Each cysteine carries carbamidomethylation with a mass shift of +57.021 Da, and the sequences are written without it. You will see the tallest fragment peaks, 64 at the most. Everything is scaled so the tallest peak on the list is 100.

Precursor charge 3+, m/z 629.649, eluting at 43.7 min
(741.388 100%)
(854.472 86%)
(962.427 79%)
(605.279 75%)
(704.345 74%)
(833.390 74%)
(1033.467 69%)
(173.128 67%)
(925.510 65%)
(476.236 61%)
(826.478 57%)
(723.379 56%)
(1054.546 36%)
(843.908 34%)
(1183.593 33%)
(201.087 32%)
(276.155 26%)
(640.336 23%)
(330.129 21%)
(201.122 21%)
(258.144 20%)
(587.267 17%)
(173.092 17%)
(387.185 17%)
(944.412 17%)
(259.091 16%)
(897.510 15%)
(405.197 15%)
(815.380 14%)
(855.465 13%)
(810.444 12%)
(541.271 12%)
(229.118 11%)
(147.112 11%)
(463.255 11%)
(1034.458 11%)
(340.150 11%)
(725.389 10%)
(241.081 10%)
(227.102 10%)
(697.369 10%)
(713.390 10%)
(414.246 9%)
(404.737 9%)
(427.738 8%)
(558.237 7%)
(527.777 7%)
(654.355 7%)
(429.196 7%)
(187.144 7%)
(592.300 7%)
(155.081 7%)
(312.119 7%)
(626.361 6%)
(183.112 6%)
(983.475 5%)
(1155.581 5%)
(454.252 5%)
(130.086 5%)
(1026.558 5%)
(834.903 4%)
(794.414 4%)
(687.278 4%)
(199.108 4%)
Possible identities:
  SLGRPETIAEEVEAEEK [firm, 99%]
Elemental formula: C79H131N21O32 | Theoretical neutral mass: 1885.9269 Da | Bonds covered: 14 of 16 | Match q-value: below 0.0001 | Protein: mitogen-activated protein kinase kinase (SMACR_01279, A0A8S8ZUP6) | Residues: 611-627 | Taxon: Sordaria macrospora | Precursor neutral mass: 1885.925 Da | Order not shown by the fragments: S1-L2, P5-E6
Identified fragments: 147.11 [y1], 276.16 [y2], 405.20 [y3], 476.24 [y4], 605.28 [y5], 704.35 [y6], 833.39 [y7], 962.43 [y8], 1033.47 [y9], 843.91 [y15(2+)], 201.12 [b2], 258.14 [b3], 414.25 [b4], 640.34 [b6], 741.39 [b7], 854.47 [b8], 427.74 [b8(2+)], 925.51 [b9], 463.26 [b9(2+)], 1054.55 [b10], 527.78 [b10(2+)], 1183.59 [b11], 592.30 [b11(2+)], 130.09 [y1-NH3], 387.19 [y3-H2O], 587.27 [y5-H2O], 815.38 [y7-H2O], 944.41 [y8-H2O], 834.90 [y15-H2O(2+)], 183.11 [b2-H2O], 723.38 [b7-H2O], 454.25 [b9-H2O(2+)], 173.13 [a2], 713.39 [a7], 826.48 [a8], 897.51 [a9], 1026.56 [a10], 173.09 [internal AE-CO], 199.11 [internal PE-CO], 201.09 [internal AE], 227.10 [internal PE], 229.12 [internal EV], 241.08 [internal EE-H2O], 259.09 [internal EE], 312.12 [internal AEE-H2O], 330.13 [internal AEE], 429.20 [internal AEEV]

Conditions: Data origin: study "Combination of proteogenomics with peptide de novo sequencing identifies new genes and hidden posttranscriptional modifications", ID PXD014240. The sample under study is from Sordaria macrospora. Recorded for this sample: strain: R19027 (wild type); genotype: wild type; genome: PRJNA391581; material: mycelium; time: 7 days; medium: BMM liquid medium; method: trypsin digestion, pH 8. The peptides result from digestion with trypsin.